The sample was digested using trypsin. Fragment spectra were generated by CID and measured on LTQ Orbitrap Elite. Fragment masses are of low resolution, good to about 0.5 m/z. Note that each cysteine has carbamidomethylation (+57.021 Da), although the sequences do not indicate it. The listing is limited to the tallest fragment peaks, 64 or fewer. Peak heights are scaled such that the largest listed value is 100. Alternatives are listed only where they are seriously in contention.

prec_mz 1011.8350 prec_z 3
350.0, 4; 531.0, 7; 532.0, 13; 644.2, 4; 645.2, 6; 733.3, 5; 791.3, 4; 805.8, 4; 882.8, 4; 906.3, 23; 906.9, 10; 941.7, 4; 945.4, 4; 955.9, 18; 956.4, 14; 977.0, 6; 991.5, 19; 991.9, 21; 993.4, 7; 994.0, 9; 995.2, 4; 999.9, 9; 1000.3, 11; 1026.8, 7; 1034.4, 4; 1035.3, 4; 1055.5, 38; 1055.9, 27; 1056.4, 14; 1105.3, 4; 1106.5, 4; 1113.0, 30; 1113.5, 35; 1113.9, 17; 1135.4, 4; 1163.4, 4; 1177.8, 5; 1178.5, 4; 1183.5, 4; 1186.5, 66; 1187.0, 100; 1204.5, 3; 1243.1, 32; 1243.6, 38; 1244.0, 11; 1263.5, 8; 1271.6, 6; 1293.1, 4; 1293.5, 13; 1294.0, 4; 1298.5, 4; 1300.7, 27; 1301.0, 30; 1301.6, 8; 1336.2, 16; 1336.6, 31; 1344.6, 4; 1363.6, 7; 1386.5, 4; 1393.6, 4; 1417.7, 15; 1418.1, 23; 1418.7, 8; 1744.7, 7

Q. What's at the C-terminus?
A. It is arginine (R).

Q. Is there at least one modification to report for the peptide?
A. Modifications to report: none.

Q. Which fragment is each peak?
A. y6 733.3, y14²⁺ 805.8, y16²⁺ +NS 906.9, y17²⁺ +V 955.9, y18²⁺ +A 991.9, y20²⁺ +GA 1055.5, y21²⁺ +D 1113.5, y22²⁺ +F 1187.0, y23²⁺ +I 1243.6, y24²⁺ +D 1301.0, y25²⁺ +A 1336.2, y26²⁺ +Y 1418.1, b13 1336.6, b19²⁺ 993.4, b6-H2O 644.2, b6-NH3 645.2, b7-H2O 791.3, b11-NH3 1106.5, b12-H2O 1204.5

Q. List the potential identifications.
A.
1) QAYADIFDGAAVNSALQYSVSEGYKPLR (99%)

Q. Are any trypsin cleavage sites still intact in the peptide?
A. None present.

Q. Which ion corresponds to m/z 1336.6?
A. The ion b13 gives the peak at m/z 1336.6; it corresponds to the first 13 residues (QAYADIFDGAAVN), charge 1+.

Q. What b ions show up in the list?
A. b13 and b19.

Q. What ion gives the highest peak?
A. The ion y22²⁺ accounts for m/z 1187.0: the last 22 residues (FDGAAVNSALQYSVSEGYKPLR), charge 2+.